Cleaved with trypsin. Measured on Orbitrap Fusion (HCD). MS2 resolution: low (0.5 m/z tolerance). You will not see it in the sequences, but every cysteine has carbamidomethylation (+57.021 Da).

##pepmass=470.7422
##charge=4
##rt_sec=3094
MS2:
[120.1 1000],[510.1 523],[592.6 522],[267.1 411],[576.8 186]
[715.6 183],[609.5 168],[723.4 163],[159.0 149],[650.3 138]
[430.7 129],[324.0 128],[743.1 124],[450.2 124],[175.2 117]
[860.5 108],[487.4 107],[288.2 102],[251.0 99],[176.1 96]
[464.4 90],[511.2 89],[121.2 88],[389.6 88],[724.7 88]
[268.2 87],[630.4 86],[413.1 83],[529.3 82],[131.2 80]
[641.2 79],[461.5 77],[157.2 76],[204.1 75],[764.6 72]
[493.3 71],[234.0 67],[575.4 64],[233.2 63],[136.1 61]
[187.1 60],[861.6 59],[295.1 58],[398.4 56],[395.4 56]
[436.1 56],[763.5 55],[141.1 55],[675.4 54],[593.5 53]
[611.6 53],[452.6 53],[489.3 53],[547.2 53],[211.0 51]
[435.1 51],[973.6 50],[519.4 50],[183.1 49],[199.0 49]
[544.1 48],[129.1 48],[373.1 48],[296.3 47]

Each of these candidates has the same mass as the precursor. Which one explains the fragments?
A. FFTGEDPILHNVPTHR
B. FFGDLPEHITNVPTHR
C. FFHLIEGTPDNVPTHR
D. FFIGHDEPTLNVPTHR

Answer: A, FFTGEDPILHNVPTHR. Matching b and y ions: 17 for A, 9 for B, 11 for C and 8 for D.

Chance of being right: 99%
Labelled peaks: 120.1 is F immonium, 175.2 is y1, 267.1 is a2, 295.1 is b2, 430.7 is y7²⁺, 487.4 is y8²⁺, 493.3 is y4-NH3, 592.6 is y10²⁺, 609.5 is y5, 650.3 is y11²⁺, 723.4 is y6, 743.1 is y13²⁺, 860.5 is y7, 861.6 is y7 13C, 973.6 is y8